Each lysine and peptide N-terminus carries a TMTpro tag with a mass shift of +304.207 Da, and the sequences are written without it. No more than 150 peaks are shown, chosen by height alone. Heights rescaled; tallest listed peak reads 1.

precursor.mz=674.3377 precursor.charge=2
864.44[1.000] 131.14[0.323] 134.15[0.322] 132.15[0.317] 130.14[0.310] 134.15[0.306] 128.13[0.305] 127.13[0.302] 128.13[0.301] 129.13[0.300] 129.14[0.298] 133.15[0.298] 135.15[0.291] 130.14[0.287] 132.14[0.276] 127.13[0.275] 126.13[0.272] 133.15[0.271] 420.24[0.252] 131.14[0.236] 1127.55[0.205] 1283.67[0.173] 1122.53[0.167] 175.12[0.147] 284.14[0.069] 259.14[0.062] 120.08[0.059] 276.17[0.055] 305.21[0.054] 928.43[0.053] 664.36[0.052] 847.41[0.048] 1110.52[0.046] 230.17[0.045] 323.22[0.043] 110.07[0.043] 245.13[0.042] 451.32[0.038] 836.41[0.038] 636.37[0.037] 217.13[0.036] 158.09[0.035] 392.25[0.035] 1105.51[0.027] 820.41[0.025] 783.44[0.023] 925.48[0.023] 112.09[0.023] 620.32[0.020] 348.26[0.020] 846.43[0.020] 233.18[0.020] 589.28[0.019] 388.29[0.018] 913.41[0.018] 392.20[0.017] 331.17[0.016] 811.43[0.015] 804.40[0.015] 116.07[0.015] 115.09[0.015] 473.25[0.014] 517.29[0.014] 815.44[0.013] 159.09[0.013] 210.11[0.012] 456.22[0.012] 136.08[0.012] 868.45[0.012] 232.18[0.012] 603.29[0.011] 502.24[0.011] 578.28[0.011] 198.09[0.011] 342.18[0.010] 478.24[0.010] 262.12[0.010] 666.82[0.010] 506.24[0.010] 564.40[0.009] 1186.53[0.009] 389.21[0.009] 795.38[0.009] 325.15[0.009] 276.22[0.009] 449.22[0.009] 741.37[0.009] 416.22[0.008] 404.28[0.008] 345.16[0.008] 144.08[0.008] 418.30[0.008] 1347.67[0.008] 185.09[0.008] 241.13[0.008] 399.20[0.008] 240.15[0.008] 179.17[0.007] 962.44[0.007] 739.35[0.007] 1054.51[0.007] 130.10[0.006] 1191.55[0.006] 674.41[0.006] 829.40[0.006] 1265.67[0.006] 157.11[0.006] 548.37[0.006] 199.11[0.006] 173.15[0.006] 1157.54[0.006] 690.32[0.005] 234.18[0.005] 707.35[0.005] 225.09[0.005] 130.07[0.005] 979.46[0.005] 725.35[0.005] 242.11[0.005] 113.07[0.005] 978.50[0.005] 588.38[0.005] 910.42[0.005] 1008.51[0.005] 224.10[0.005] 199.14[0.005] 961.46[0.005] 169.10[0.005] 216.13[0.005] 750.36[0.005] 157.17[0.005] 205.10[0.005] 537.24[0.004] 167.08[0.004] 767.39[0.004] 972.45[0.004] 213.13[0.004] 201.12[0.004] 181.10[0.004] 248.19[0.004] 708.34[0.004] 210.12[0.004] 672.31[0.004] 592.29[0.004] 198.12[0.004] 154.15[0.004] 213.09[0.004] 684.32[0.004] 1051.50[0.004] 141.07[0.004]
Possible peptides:
1) DPFFGGM(+15.99)TR (99%)
Modified residues: oxidation on M7 | Molecular formula: C54[13C]7H91N13[15N]2O17S | Calculated monoisotopic mass: 1346.6614 Da | Error: -0.4 ppm | Share of listed intensity explained: 81% | Backbone bonds with an ion: 8 of 8 | Protein: HCLS1-associated protein X-1 (HAX1, O00165) | Measured neutral mass: 1346.661 Da
Peaks accounted for:
112.09	R-NH3 immonium
120.08	F immonium
126.13	reporter
127.13	reporter
127.13	reporter
128.13	reporter
128.13	reporter
129.13	reporter
129.14	reporter
130.14	reporter
130.14	reporter
131.14	reporter
131.14	reporter
132.14	reporter
132.15	reporter
133.15	reporter
133.15	reporter
134.15	reporter
134.15	reporter
135.15	reporter
157.11	y1-H2O
158.09	y1-NH3
175.12	y1
259.14	y2-NH3
262.12	int(FGG)
276.17	y2
305.21	whole tag
392.20	int(PFF)
392.25	a1
416.22	y4-CH4SO
420.24	b1
449.22	int(PFFG)
473.25	y5-CH4SO
506.24	int(PFFGG)
517.29	b2
537.24	y5
620.32	y6-CH4SO
636.37	a3
664.36	b3
684.32	y6
767.39	y7-CH4SO
783.44	a4
811.43	b4
864.44	y8-CH4SO
868.45	b5
910.42	y8-H2O
925.48	b6
928.43	y8
1008.51	b7-CH4SO
1054.51	b7-H2O
1347.67	parent

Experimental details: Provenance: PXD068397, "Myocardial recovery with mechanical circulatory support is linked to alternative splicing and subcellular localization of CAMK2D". This one is from Homo sapiens. The proteins were cleaved with trypsin. Tandem mass spectra were obtained on Q Exactive HF-X. Multiply charged fragments may be listed at their singly charged m/z, since the data were charge-deconvoluted.